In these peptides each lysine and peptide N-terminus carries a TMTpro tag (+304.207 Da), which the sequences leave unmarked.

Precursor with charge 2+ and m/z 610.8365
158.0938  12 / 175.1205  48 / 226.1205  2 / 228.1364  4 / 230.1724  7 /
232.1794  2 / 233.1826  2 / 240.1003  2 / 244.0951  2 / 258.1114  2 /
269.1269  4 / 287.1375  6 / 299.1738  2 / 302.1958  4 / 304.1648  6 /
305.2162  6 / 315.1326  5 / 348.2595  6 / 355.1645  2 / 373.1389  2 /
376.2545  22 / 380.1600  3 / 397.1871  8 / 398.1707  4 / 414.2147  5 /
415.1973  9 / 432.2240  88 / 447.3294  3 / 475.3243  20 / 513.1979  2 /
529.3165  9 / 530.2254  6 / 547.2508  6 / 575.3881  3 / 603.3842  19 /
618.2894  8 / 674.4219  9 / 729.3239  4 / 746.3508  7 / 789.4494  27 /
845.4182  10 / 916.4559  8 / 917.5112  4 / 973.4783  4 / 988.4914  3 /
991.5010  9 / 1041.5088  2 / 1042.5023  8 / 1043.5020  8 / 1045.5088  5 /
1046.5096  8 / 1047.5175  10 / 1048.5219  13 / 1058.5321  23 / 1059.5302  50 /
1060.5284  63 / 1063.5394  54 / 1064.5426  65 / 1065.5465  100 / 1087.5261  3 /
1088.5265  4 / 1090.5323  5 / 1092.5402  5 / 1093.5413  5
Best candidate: AVQADQER 99%
Precursor mass error: +8.4 ppm; Bonds covered: 7 of 7; Organism: Mus musculus; Precursor neutral mass: 1219.658 Da; Order not shown by the fragments: none
Peak annotations: {"432.2240": "y3", "175.1205": "y1", "789.4494": "b5", "376.2545": "b1", "475.3243": "b2", "603.3842": "b3", "158.0938": "y1-NH3", "845.4182": "y7", "674.4219": "b4", "415.1973": "y3-NH3", "618.2894": "y5", "746.3508": "y6", "530.2254": "y4-NH3", "547.2508": "y4", "348.2595": "a1", "304.1648": "y2", "305.2162": "intact tag", "287.1375": "y2-NH3", "414.2147": "y3-H2O", "315.1326": "int. QAD", "917.5112": "b6", "729.3239": "y6-NH3", "447.3294": "a2", "575.3881": "a3", "299.1738": "int. VQA", "373.1389": "int. DQE"}

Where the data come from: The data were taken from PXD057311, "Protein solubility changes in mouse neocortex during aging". This sample is of Mus musculus origin. The study examines how protein solubility changes in mouse neocortex during aging, profiling the insoluble proteome (insolubilome) as a readout of proteostasis. Neocortex tissue fractions from mice of different ages were labelled with 18-plex TMT, pooled and fractionated, so every run contains all conditions. Experimental condition: run type: fraction series; material: neocortex; fraction: basic pH fraction 30. Digestion protease: trypsin. Fragmentation by HCD; spectra measured on Orbitrap Exploris 480.